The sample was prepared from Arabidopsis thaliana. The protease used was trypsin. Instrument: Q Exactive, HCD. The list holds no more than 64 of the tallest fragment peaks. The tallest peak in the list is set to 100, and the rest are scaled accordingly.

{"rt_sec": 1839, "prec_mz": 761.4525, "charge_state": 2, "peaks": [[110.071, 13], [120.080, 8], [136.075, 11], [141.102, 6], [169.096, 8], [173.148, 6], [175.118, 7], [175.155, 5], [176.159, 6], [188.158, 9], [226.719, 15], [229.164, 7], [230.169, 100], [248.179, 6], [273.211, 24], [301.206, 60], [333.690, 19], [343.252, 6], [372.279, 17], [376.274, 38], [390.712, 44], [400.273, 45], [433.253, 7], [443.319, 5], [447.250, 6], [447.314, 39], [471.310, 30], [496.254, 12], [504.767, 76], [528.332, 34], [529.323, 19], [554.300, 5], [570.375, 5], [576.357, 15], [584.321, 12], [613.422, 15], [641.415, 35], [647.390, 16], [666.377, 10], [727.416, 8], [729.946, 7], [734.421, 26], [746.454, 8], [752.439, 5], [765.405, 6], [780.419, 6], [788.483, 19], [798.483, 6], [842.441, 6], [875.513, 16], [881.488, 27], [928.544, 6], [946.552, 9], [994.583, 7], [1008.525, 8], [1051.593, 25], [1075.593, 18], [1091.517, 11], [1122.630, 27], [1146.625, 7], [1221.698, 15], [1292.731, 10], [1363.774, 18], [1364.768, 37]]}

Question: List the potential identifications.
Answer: (tmt)-AVAGLFSAEAK(tmt)
ID confidence: very strong, 99%

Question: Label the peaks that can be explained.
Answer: 376.27 is y1, 447.31 is y2, 576.36 is y3, 647.39 is y4, 734.42 is y5, 881.49 is y6, 1051.59 is y8, 1122.63 is y9, 1221.70 is y10, 301.21 is b1, 400.27 is b2, 471.31 is b3, 528.33 is b4, 641.42 is b5, 788.48 is b6, 875.51 is b7, 946.55 is b8, 1075.59 is b9, 1146.63 is b10, 928.54 is b8-H2O, 273.21 is a1, 372.28 is a2, 443.32 is a3, 613.42 is a5, 120.08 is imm. F, 230.17 is whole tag

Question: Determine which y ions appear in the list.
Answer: y1, y2, y3, y4, y5, y6, y8, y9 and y10.